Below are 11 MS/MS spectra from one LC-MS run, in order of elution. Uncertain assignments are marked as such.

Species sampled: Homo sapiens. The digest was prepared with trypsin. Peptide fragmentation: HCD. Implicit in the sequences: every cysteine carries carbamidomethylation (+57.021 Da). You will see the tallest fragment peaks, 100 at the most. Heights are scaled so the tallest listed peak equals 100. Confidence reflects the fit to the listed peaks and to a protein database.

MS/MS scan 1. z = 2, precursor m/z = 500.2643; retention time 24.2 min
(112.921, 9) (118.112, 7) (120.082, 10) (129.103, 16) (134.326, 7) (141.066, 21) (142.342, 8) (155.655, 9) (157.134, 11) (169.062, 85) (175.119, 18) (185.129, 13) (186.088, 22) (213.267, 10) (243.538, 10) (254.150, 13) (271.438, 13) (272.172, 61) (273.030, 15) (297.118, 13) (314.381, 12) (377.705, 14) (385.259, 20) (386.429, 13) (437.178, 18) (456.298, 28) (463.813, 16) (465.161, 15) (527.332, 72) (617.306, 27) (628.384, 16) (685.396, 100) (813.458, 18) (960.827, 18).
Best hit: [Acetyl]-SGQGTAALPR (confidence 99%)
From protein: TBC1 domain family member 9 (TBC1D9, Q6ZT07)
Order taken from the database: S1-G2
Assignments: 685.396 = y7, 169.062 = b2-H2O, 527.332 = y5, 272.172 = y2, 456.298 = y4, 186.088 = GQ internal, 385.259 = y3, 813.458 = y8, 175.119 = y1, 628.384 = y6, 297.118 = b3-H2O, 185.129 = AL internal, 157.134 = AL-CO internal

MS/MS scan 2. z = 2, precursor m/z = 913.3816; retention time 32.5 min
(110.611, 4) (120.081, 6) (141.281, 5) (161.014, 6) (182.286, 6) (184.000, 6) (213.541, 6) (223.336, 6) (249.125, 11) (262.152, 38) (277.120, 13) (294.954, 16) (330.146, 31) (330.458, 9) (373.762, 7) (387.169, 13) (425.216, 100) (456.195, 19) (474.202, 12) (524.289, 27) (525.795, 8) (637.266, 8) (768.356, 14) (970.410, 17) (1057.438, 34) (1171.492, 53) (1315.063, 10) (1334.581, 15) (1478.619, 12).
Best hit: EFAGSYNSSDDEVYSR (confidence 99%)
From protein: TBC1 domain family member 9 (TBC1D9, Q6ZT07)
Order taken from the database: E1-F2, G4-Y6, S9-D10, D11-E12, S15-R16
Assignments: 425.216 = y3, 1171.492 = y10, 262.152 = y2, 1057.438 = y9, 330.146 = b3-H2O, 524.289 = y4, 970.410 = y8, 768.356 = y6, 387.169 = b4-H2O, 277.120 = b2, 474.202 = b5-H2O, 1478.619 = y13, 249.125 = a2, 637.266 = b6-H2O, 120.081 = immonium F

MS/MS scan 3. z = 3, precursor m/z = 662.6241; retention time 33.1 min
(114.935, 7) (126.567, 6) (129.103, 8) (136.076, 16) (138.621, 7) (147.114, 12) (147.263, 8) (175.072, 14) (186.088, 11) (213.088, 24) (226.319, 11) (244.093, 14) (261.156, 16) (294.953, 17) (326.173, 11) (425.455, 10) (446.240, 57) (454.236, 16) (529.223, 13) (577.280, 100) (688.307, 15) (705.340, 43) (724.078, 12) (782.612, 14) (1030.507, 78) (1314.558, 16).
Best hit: SSSYSEANEPDLQMANGGK isolated at M+1 (confidence 90%)
From protein: Disabled homolog 2-interacting protein (DAB2IP, Q5VWQ8)
Order taken from the database: S3-E9, P10-L12, A15-N16
Assignments: 577.280 = y6, 1030.507 = y10, 446.240 = y5, 705.340 = y7, 213.088 = PD internal, 136.076 = immonium Y, 261.156 = y3, 454.236 = PDLQ internal, 688.307 = y7-NH3, 244.093 = b3-H2O, 175.072 = b2, 147.114 = y1, 186.088 = AN internal, 326.173 = PDL internal, 129.103 = y1-H2O

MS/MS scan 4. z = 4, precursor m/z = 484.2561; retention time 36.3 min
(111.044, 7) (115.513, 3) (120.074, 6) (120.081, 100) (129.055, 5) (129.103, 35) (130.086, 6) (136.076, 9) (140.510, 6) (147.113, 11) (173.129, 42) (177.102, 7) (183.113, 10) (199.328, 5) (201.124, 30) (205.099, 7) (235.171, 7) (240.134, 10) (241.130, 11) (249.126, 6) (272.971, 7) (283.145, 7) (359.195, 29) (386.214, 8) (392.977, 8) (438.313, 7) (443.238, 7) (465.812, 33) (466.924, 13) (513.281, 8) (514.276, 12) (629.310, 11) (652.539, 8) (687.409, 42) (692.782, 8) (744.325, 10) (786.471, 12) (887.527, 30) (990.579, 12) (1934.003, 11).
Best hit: [Acetyl]-SKQGADDGFVTVSLKPDK (confidence 90%)
From protein: TBC1 domain family member 9 (TBC1D9, Q6ZT07)
Order taken from the database: S1-D7, G8-V10, S13-K15, P16-D17
Assignments: 120.081 = immonium F, 687.409 = y6, 173.129 = VT-CO internal, 129.103 = y1-H2O, 201.124 = VT internal, 887.527 = y8, 359.195 = y3, 786.471 = y7, 147.113 = y1, 1934.003 = precursor, 183.113 = VT-H2O internal, 744.325 = b7, 240.134 = b2-H2O, 205.099 = GF internal, 177.102 = GF-CO internal, 130.086 = y1-NH3, 249.126 = b5-NH3++

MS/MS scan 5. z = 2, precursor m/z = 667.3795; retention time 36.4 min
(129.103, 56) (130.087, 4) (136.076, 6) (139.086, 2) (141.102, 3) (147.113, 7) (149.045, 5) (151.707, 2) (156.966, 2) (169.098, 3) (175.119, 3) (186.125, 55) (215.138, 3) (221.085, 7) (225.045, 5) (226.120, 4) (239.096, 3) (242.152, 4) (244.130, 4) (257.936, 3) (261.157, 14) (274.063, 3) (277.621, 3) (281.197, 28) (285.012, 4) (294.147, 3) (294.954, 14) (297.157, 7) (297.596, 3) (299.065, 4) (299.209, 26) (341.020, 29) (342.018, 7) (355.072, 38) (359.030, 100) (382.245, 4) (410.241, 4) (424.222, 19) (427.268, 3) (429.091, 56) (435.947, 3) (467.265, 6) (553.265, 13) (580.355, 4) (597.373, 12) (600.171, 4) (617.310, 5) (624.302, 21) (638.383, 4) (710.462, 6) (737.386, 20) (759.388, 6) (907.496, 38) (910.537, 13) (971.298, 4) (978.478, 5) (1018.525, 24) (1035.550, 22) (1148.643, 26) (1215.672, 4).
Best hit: GKIQGIIAEYNK (confidence 99%)
From protein: TBC1 domain family member 9 (TBC1D9, Q6ZT07)
Order taken from the database: G1-K2, G5-I6
Assignments: 129.103 = y1-H2O, 186.125 = b2, 907.496 = y8, 281.197 = b3-H2O, 1148.643 = y10, 299.209 = b3, 1018.525 = y9-NH3, 1035.550 = y9, 624.302 = y5, 737.386 = y6, 424.222 = y3, 261.157 = y2, 910.537 = b9, 553.265 = y4, 597.373 = b6, 147.113 = y1, 710.462 = b7, 467.265 = b5-NH3, 136.076 = immonium Y, 382.245 = b8-H2O++, 580.355 = b6-NH3, 244.130 = y2-NH3, 242.152 = IQ internal, 410.241 = b4-NH3, 130.087 = y1-NH3, 427.268 = b4, 169.098 = b2-NH3

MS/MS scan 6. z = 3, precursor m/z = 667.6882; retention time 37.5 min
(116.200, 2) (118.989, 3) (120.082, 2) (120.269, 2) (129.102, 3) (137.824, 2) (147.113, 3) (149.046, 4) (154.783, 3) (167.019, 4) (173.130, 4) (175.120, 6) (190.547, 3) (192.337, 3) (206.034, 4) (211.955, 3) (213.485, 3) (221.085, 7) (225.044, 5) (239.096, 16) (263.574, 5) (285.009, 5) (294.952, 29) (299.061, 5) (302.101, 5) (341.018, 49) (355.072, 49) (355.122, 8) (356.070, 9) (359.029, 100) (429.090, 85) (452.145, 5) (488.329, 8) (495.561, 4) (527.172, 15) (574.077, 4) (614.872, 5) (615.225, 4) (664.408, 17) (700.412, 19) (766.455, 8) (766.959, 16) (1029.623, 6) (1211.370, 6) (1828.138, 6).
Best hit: [Gln->pyro-Glu]-QGADDGFVTVSLKPDKGKR (confidence 90%)
From protein: TBC1 domain family member 9 (TBC1D9, Q6ZT07)
Order taken from the database: Q1-D4, T9-K13, P14-D15, K16-K18
Assignments: 700.412 = y6, 664.408 = y12++, 527.172 = b6, 488.329 = y4, 355.122 = b4, 766.455 = y14++, 175.120 = y1, 452.145 = b5-H2O, 614.872 = y11++, 120.082 = immonium F

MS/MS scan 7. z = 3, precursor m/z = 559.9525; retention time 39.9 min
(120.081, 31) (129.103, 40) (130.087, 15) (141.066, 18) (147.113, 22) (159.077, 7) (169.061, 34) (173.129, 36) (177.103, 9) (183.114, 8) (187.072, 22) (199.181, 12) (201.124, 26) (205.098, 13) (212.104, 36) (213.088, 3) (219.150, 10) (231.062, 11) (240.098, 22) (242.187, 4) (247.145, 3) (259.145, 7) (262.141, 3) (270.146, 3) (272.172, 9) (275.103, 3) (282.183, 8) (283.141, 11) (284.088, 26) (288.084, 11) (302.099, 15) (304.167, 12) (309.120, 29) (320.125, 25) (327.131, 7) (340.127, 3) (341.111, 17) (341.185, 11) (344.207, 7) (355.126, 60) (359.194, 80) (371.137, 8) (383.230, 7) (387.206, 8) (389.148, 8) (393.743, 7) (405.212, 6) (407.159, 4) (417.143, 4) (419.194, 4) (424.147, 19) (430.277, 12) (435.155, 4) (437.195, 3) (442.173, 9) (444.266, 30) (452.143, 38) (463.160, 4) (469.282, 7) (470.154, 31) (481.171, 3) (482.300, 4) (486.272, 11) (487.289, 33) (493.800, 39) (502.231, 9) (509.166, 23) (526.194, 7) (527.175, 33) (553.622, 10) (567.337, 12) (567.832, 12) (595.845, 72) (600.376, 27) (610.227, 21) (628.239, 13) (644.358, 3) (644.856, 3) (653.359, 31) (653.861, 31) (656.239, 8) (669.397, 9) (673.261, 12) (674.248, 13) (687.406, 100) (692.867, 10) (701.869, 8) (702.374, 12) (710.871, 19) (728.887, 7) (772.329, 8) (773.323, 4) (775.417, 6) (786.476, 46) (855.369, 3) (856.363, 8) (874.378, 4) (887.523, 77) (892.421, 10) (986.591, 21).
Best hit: Q[Deamidated]GADDGFVTVSLKPDK (confidence 75%); QGADDGFVTVSLKPDK isolated at M+1 (confidence 25%)
Either deamidation, or the instrument picked a heavier isotope.
From protein: TBC1 domain family member 9 (TBC1D9, Q6ZT07)
Assignments for the first candidate: 687.406 = y6, 359.194 = y3, 887.523 = y8, 595.845 = y11++, 355.126 = b4-H2O, 786.476 = y7, 129.103 = y1-H2O, 493.800 = y9++, 173.129 = VT-CO internal, 169.061 = b2-H2O, 487.289 = y4, 527.175 = b6-H2O, 120.081 = immonium F, 653.861 = y12++ iso1, 653.359 = y12++, 470.154 = b5-H2O, 444.266 = y8++, 600.376 = y5, 201.124 = VT internal, 320.125 = DGF internal, 187.072 = b2, 147.113 = y1, 240.098 = b3-H2O, 986.591 = y9, 710.871 = y13++, 302.099 = ADD internal, 130.087 = y1-NH3, 205.098 = GF internal, 674.248 = b7-H2O, 567.337 = y10++, 304.167 = GFV internal, 702.374 = y13-H2O++ iso1, 231.062 = DD internal, 288.084 = DDG internal, 341.185 = y3-H2O, 219.150 = FV-CO internal, 669.397 = y6-H2O, 177.103 = GF-CO internal, 183.114 = VT-H2O internal, 701.869 = y13-H2O++, 393.743 = y7++, 159.077 = a2, 469.282 = y4-H2O, 344.207 = y6++, 405.212 = GFVT internal, 419.194 = DGFV internal, 242.187 = LK internal, 435.155 = DDGF internal, 262.141 = y2, 247.145 = FV internal, 213.088 = PD internal, 644.856 = y12-H2O++ iso1, 644.358 = y12-H2O++

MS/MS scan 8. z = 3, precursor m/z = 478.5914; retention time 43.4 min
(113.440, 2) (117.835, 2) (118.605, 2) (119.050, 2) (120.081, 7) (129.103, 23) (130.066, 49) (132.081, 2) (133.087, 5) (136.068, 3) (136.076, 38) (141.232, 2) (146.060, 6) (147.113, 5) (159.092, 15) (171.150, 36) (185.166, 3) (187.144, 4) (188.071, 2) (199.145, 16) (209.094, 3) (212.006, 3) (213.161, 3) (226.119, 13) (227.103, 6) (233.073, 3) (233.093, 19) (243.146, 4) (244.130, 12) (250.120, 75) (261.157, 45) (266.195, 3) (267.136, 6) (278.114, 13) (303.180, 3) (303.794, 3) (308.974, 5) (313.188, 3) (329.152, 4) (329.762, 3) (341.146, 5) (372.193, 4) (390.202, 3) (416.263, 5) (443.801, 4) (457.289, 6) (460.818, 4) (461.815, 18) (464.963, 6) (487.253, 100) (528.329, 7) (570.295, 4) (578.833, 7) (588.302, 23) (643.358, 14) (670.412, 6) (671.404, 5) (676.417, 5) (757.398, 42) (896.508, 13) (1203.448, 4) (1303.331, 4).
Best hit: NYLRLWTPENK (confidence 99%)
From protein: TBC1 domain family member 9 (TBC1D9, Q6ZT07)
Order taken from the database: N1-Y2, L3-W6
Assignments: 487.253 = y4, 250.120 = a2, 261.157 = y2, 136.076 = immonium Y, 129.103 = y1-H2O, 588.302 = y5, 159.092 = immonium W, 643.358 = b5-NH3, 278.114 = b2, 244.130 = y4++, 578.833 = y9++, 227.103 = PE internal, 147.113 = y1, 341.146 = PEN internal, 372.193 = y3-H2O, 243.146 = y2-H2O, 570.295 = y5-H2O, 390.202 = y3, 209.094 = PE-H2O internal

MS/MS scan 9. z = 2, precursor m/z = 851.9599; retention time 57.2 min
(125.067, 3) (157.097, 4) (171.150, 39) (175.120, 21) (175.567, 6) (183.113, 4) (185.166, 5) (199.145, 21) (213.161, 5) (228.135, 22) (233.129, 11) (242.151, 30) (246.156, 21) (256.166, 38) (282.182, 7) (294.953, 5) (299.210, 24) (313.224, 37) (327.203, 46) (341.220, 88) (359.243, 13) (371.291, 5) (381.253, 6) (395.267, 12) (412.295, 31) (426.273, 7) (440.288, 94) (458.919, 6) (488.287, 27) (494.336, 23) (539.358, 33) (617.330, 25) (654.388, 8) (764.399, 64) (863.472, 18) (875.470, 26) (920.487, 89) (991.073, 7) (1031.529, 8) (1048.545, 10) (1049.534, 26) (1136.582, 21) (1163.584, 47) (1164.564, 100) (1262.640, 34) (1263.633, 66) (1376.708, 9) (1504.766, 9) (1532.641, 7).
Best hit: VVGALVDQ[Deamidated]GVFEELAR (confidence 99%)
From protein: TBC1 domain family member 9 (TBC1D9, Q6ZT07)
Order taken from the database: none
Assignments: 1164.564 = y10, 440.288 = b5, 920.487 = y8, 341.220 = VGAL internal, 1263.633 = y11, 764.399 = y6, 327.203 = b4, 171.150 = a2, 256.166 = b3, 539.358 = b6, 412.295 = a5, 242.151 = GAL internal, 488.287 = y4, 1049.534 = y9, 617.330 = y5, 299.210 = a4, 228.135 = VGA internal, 199.145 = b2, 246.156 = y2, 175.120 = y1, 863.472 = y7, 359.243 = y3, 1376.708 = y12, 1504.766 = y14, 1031.529 = y9-H2O, 654.388 = b7, 185.166 = LV-CO internal, 213.161 = LV internal, 157.097 = VG internal

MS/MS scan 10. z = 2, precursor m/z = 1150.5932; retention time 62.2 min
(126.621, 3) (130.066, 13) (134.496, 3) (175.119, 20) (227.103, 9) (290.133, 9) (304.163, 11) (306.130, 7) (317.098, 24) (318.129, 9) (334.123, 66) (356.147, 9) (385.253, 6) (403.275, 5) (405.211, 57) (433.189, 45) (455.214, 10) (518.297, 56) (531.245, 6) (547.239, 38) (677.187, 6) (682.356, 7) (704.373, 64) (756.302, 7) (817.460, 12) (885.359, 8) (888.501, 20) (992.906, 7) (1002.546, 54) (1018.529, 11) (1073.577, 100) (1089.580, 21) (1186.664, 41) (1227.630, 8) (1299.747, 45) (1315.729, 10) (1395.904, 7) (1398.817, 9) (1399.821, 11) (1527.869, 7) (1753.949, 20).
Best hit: M[Oxidation]WVNPEEVLLANALWITER (confidence 99%)
From protein: TBC1 domain family member 9 (TBC1D9, Q6ZT07)
Order taken from the database: M1-W2, P5-E6
Assignments: 1073.577 = y9, 334.123 = b2, 704.373 = y5, 405.211 = y3, 518.297 = y4, 1002.546 = y8, 1299.747 = y11, 433.189 = b3, 1186.664 = y10, 547.239 = b4, 888.501 = y7, 1753.949 = y15, 175.119 = y1, 817.460 = y6, 304.163 = y2, 1399.821 = y12 iso1, 455.214 = PEEV internal, 227.103 = PE internal, 356.147 = PEE internal, 1398.817 = y12, 1227.630 = b10, 885.359 = b7-NH3, 756.302 = b6-NH3, 1527.869 = y13, 306.130 = a2

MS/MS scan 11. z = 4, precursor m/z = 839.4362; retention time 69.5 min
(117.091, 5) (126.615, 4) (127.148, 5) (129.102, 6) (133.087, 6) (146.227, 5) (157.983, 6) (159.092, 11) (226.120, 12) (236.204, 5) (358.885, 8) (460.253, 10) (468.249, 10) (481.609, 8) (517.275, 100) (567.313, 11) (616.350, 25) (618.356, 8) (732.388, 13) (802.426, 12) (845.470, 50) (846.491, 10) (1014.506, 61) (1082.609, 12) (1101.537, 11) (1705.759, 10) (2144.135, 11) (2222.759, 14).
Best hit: TPPNLLSTLQYPRPSSGTLASASPDWVGPSTR isolated at M+1 (confidence 60%)
Assignments: 517.275 = y5, 1014.506 = y9, 616.350 = y6, 802.426 = y7, 1101.537 = y10, 159.092 = immonium W, 460.253 = y4